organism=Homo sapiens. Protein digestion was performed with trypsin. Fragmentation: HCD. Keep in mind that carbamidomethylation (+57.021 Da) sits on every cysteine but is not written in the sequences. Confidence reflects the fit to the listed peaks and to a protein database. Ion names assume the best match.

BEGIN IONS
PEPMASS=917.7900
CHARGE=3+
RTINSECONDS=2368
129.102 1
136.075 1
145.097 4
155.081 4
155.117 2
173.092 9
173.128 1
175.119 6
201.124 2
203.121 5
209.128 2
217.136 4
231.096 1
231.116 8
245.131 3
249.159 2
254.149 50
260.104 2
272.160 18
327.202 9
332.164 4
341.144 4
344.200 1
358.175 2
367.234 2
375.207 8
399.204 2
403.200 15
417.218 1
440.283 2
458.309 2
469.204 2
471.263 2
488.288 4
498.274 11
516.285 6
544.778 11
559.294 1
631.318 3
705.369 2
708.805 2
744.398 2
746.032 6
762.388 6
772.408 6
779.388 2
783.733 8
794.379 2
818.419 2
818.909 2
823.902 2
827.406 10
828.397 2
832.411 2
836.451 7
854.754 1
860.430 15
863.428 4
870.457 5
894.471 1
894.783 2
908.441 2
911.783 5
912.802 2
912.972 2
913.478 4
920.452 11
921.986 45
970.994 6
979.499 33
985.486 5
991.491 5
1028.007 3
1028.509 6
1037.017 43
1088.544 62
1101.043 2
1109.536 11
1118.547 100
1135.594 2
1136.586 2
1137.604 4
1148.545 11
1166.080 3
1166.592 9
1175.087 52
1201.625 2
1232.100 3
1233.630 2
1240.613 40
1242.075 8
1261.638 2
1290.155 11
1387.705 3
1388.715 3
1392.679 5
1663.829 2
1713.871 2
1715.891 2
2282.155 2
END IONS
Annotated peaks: {"175.119": "y_1", "705.369": "y_6", "762.388": "y_7", "863.428": "y_8", "920.452": "y_9", "991.491": "y_10", "1088.544": "y_11", "544.778": "y_11++", "1201.625": "y_12", "1387.705": "y_13", "772.408": "y_14++", "836.451": "y_15++", "921.986": "y_17++", "979.499": "y_18++", "1037.017": "y_19++", "1118.547": "y_20++", "1175.087": "y_21++", "1240.613": "y_22++", "827.406": "y_22+++", "1290.155": "y_23++", "860.430": "y_23+++", "173.092": "b_2", "272.160": "b_3", "403.200": "b_4", "516.285": "b_5", "794.379": "b_7", "1663.829": "b_14", "832.411": "b_14++", "912.972": "y_17-H2O++", "913.478": "y_17-NH3++", "970.994": "y_18-NH3++", "1028.007": "y_19-H2O++", "1028.509": "y_19-NH3++", "1109.536": "y_20-H2O++", "1166.080": "y_21-H2O++", "1166.592": "y_21-NH3++", "1232.100": "y_22-NH3++", "155.081": "b_2-H2O", "254.149": "b_3-H2O", "498.274": "b_5-H2O", "823.902": "b_14-NH3++", "145.097": "a_2", "375.207": "a_4", "488.288": "a_5", "911.783": "prec-H2O+++", "173.128": "int(TV-CO)", "201.124": "int(TV)", "203.121": "int(VM-CO)", "217.136": "int(ML-CO)", "231.116": "int(VM)", "245.131": "int(ML)", "332.164": "int(TVM)", "344.200": "int(VML)", "136.075": "Y immonium", "1388.715": "y_13 isotope"}
Top hit: ATVMLYDDGNKRWLPAGTGPQAFSR
Confidence in the match: very high, 99%
Mods: none | Molecular formula: C122H187N35O36S | Theoretical neutral mass: 2750.3599 Da | Cleavages seen: 18 of 24 | Source protein: Vasodilator-stimulated phosphoprotein (VASP, P50552) | Location: 11-35 | Protein's organism: Homo sapiens | Precursor neutral mass: 2750.348 Da